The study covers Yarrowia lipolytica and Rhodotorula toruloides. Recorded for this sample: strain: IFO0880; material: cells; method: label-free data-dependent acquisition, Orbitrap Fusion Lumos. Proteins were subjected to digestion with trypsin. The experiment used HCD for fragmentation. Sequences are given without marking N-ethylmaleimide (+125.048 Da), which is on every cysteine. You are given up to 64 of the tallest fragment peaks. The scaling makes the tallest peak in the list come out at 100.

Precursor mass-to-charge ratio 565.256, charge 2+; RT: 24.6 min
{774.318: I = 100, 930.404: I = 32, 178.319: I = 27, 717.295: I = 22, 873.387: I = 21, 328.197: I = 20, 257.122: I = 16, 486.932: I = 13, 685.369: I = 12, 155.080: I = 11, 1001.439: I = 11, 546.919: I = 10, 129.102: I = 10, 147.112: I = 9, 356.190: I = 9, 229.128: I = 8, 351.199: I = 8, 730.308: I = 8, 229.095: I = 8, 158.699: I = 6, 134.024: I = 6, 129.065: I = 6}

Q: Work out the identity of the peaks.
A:
* 717.295 = y5
* 774.318 = y6 +G
* 873.387 = y7 +V
* 930.404 = y8 +G
* 1001.439 = y9 +A
* 129.065 = b2 +GA
* 257.122 = b4 +AG
* 356.190 = b5 +V
* 229.128 = a4
* 328.197 = a5

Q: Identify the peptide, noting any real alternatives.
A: GAAGVGCQEGR - confident